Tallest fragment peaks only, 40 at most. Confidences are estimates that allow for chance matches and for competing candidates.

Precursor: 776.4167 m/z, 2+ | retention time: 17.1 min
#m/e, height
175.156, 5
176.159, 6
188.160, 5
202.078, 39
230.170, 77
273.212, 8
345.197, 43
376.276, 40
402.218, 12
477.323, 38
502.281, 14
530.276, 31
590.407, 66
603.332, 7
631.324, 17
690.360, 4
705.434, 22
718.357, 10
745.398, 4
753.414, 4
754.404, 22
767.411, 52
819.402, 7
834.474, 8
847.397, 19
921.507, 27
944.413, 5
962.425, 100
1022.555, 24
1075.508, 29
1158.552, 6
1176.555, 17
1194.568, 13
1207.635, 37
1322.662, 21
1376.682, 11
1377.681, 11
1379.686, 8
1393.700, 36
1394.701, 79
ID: [TMT6plex]-DGQTSEDITK[TMT6plex]
Estimated probability: 0.99
Lower-ranked matches: -
Elemental formula: C59[13C]8H112N14[15N]2O25 | Monoisotopic mass: 1550.8194 Da | Cleavages seen: 9 of 9 | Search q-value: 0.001 | Neutral mass: 1550.819 Da
Fragment annotation:
- 376.28: y(1)
- 477.32: y(2)
- 590.41: y(3)
- 705.43: y(4)
- 834.47: y(5)
- 921.51: y(6)
- 1022.56: y(7)
- 1207.64: y(9)
- 345.20: b(1)
- 402.22: b(2)
- 530.28: b(3)
- 631.32: b(4)
- 718.36: b(5)
- 847.40: b(6)
- 962.43: b(7)
- 1075.51: b(8)
- 1176.56: b(9)
- 944.41: b(7)-H2O
- 1158.55: b(9)-H2O
- 502.28: a(3)
- 603.33: a(4)
- 690.36: a(5)
- 819.40: a(6)
- 767.41: precursor-H2O++
- 230.17: whole tag

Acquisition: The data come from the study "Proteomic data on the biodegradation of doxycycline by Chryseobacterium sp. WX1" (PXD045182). The sample comes from Chryseobacterium sp. P567. Sample details: strain: WX1; material: cells; time: 24 h; medium: doxycycline degradation medium. Proteins were proteolysed with trypsin. Instrument: Orbitrap Exploris 480, HCD.